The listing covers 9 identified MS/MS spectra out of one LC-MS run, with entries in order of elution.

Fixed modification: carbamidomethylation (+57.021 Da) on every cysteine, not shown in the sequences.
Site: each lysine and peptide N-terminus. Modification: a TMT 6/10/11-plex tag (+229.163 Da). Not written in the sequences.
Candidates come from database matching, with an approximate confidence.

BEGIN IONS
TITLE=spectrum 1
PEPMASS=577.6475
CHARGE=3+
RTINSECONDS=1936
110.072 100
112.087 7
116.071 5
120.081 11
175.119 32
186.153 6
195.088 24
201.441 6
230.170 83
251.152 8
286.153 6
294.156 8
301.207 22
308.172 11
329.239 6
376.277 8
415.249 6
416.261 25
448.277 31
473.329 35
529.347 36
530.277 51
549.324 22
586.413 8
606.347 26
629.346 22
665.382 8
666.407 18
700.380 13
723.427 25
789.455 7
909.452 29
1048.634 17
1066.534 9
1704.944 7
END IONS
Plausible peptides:
1. AFTGSTDVGHLIQR | 0.99
Elemental formula: C73[13C]4H124N21[15N]O23
Calculated monoisotopic mass: 1729.9314 Da
Bonds covered: 10 of 13
Precursor neutral mass: 1729.921 Da
Assigned peaks: 110.072 (H immonium) | 230.170 (tag ion) | 529.347 (y4) | 175.119 (y1) | 448.277 (b2) | 909.452 (b7) | 606.347 (b4) | 416.261 (y3) | 723.427 (y6) | 195.088 (internal GH) | 549.324 (b3) | 301.207 (b1) | 666.407 (y5) | 120.081 (F immonium) | 308.172 (internal GHL) | 294.156 (internal VGH) | 251.152 (internal HL) | 112.087 (R-NH3 immonium) | 286.153 (y2-NH3)

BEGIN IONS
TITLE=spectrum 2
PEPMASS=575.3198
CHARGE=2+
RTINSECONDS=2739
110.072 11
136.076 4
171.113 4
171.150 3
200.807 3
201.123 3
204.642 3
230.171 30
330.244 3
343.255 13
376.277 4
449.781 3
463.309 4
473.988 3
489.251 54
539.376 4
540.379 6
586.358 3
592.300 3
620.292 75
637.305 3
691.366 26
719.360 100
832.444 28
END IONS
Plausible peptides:
1. SGDMVIVVT | 0.95
Elemental formula: C47[13C]4H89N10[15N]O16S
Calculated monoisotopic mass: 1148.6314 Da
Bonds covered: 4 of 8
Precursor neutral mass: 1148.625 Da
Assigned peaks: 719.360 (b5) | 620.292 (b4) | 489.251 (b3) | 230.171 (tag ion) | 832.444 (b6) | 691.366 (a5) | 592.300 (a4) | 201.123 (y2-H2O)

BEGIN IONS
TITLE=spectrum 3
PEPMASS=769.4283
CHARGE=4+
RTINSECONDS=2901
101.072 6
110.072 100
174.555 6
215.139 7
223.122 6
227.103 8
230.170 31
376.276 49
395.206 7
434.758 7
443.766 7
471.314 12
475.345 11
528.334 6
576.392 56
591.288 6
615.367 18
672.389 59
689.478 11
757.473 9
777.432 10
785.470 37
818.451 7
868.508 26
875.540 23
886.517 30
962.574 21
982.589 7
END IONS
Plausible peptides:
1. AGLGSGLTLQGTVHPELNHSGELTVK picked at isotope +1 | 0.85
Elemental formula: C129[13C]8H227N35[15N]2O42
Calculated monoisotopic mass: 3072.6973 Da
Bonds covered: 12 of 25
Precursor neutral mass: 3073.684 Da (M+1 peak)
Assigned peaks: 110.072 (H immonium) | 672.389 (b6) | 576.392 (y3) | 376.276 (y1) | 785.470 (b7) | 230.170 (tag ion) | 886.517 (b8) | 868.508 (b8-H2O) | 875.540 (y6) | 962.574 (y7) | 615.367 (b5) | 471.314 (b3) | 475.345 (y2) | 689.478 (y4) | 757.473 (a7) | 227.103 (internal PE) | 215.139 (internal LT) | 395.206 (internal GTVH) | 528.334 (b4) | 591.288 (internal PELNH) | 101.072 (Q immonium)

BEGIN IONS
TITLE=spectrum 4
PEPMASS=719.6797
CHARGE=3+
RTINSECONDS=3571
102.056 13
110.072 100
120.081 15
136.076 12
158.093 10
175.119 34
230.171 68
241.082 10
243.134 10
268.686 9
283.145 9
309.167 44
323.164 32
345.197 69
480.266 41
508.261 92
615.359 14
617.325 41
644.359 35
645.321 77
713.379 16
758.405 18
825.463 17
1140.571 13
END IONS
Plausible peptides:
1. DYHIEEGEELFYQVR picked at isotope +1 | 0.90
Elemental formula: C95[13C]4H143N22[15N]O31
Calculated monoisotopic mass: 2155.0425 Da
Bonds covered: 7 of 14
Precursor neutral mass: 2156.017 Da (M+1 peak)
Assigned peaks: 110.072 (H immonium) | 508.261 (b2) | 645.321 (b3) | 345.197 (b1) | 230.171 (tag ion) | 617.325 (a3) | 480.266 (a2) | 175.119 (y1) | 323.164 (b3²⁺) | 758.405 (b4) | 825.463 (y6) | 120.081 (F immonium) | 102.056 (E immonium) | 1140.571 (y9) | 136.076 (Y immonium) | 158.093 (y1-NH3) | 243.134 (internal IE)

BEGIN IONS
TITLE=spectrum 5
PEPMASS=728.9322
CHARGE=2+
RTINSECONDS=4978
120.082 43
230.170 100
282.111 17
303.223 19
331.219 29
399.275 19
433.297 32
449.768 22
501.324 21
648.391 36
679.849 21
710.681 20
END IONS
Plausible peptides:
1. TLGFFIDGK picked at isotope +1 | 0.99
Elemental formula: C64[13C]8H112N12[15N]2O17
Calculated monoisotopic mass: 1454.8539 Da
Bonds covered: 4 of 8
Precursor neutral mass: 1455.850 Da (M+1 peak)
Assigned peaks: 230.170 (tag ion) | 120.082 (F immonium) | 648.391 (b4) | 433.297 (y2) | 331.219 (b1) | 501.324 (b3) | 303.223 (a1)

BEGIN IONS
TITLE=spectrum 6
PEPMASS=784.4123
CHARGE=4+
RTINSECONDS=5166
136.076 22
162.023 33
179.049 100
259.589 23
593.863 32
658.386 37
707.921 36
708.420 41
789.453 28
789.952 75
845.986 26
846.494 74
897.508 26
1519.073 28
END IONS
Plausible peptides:
1. IGLSNKDEVYLPLDNPSGNITGTVC | 0.90
Elemental formula: C131[13C]8H226N32[15N]2O45S
Calculated monoisotopic mass: 3133.6371 Da
Bonds covered: 5 of 24
Precursor neutral mass: 3133.620 Da
Assigned peaks: 179.049 (y1) | 708.420 (b9²⁺ iso1) | 658.386 (b8²⁺) | 707.921 (b9²⁺) | 593.863 (b7²⁺) | 789.453 (b10²⁺) | 136.076 (Y immonium)

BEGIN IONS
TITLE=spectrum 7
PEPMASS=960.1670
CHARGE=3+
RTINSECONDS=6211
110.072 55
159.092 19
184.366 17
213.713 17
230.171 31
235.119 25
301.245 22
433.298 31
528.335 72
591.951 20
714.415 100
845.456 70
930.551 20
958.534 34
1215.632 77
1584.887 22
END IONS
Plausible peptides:
1. VAQWMIQEPHNVGTFFGCIGK picked at isotope +1 | 0.90
Elemental formula: C126[13C]8H203N31[15N]2O33S2
Calculated monoisotopic mass: 2876.4872 Da
Bonds covered: 6 of 20
Precursor neutral mass: 2877.479 Da (M+1 peak)
Assigned peaks: 714.415 (b4) | 1215.632 (b8) | 528.335 (b3) | 845.456 (b5) | 110.072 (H immonium) | 958.534 (b6) | 433.298 (y2) | 230.171 (tag ion) | 235.119 (internal PH) | 301.245 (a1) | 159.092 (W immonium)

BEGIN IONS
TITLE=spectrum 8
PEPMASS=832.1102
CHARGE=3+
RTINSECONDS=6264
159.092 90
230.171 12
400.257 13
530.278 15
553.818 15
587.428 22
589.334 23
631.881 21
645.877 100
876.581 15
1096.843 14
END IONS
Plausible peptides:
1. KPDGSYAIWINTPSSTWL | 0.85
Elemental formula: C111[13C]8H178N24[15N]2O32
Calculated monoisotopic mass: 2493.3310 Da
Bonds covered: 5 of 17
Precursor neutral mass: 2493.309 Da
Assigned peaks: 645.877 (b8²⁺) | 159.092 (W immonium) | 589.334 (b7²⁺) | 587.428 (b1) | 553.818 (b6²⁺) | 400.257 (b3²⁺) | 230.171 (tag ion)

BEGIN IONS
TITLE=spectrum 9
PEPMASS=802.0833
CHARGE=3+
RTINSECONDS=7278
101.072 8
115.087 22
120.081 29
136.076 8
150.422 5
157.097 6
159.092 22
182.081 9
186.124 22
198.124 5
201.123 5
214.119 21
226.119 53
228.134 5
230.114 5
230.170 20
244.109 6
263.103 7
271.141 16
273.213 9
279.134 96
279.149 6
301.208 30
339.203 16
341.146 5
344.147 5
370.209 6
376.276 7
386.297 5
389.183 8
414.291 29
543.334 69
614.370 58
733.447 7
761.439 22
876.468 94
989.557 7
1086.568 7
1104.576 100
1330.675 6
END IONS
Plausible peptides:
1. ALEAFDLDPQLWGVNVQPY | 0.99
Elemental formula: C110[13C]4H167N24[15N]O32
Calculated monoisotopic mass: 2403.2314 Da
Bonds covered: 10 of 18
Precursor neutral mass: 2403.228 Da
Assigned peaks: 1104.576 (b8) | 279.134 (y2) | 876.468 (b6) | 543.334 (b3) | 614.370 (b4) | 226.119 (internal PQ) | 301.208 (b1) | 120.081 (F immonium) | 414.291 (b2) | 159.092 (W immonium) | 761.439 (b5) | 186.124 (internal VN-CO) | 214.119 (internal VN) | 230.170 (tag ion) | 271.141 (internal GVN) | 339.203 (internal PQL) | 273.213 (a1) | 182.081 (y1) | 136.076 (Y immonium) | 389.183 (y3-H2O) | 101.072 (Q immonium) | 989.557 (b7) | 733.447 (a5) | 263.103 (internal FD) | 1086.568 (b8-H2O) | 244.109 (internal WG) | 157.097 (internal GV) | 370.209 (internal GVNV) | 344.147 (internal DLD) | 198.124 (internal PQ-CO) | 341.146 (internal DPQ) | 386.297 (a2) | 228.134 (internal VQ)

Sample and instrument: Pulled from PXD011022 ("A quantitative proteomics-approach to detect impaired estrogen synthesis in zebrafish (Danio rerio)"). Biological source: Danio rerio. Proteins were proteolysed with trypsin. MS used: Q Exactive.